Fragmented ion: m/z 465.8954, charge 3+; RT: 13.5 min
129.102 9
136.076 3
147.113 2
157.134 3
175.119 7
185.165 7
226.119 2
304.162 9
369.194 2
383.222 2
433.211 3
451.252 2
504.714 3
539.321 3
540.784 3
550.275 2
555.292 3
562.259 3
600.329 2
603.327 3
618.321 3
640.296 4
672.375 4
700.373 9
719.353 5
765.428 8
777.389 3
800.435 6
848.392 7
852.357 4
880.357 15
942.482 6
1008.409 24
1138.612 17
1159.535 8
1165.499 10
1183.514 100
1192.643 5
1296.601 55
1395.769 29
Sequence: VLGTC[Carbamidomethyl]ERFEER
Estimated confidence: very strong, 99%
Other possibilities: n/a
Modifications: carbamidomethylation on C5
Calculated monoisotopic mass: 1394.6612 Da
Error: +2.2 ppm
Intensity explained: 53%
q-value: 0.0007
Taxon: Chlamydomonas reinhardtii
Observed mass: 1394.664 Da
Identified fragments: 175.119 [y1], 185.165 [a2], 304.162 [y2], 504.714 [y7-17^2+], 562.259 [y4-18], 640.296 [y10-17^2+], 719.353 [y5-17], 848.392 [y6-17], 1165.499 [y9-18], 1183.514 [y9], 1296.601 [y10]

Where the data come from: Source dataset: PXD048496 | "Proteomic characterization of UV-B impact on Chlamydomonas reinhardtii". The material is from Chlamydomonas reinhardtii. Cleavage enzyme: trypsin. MS instrument: Q Exactive HF.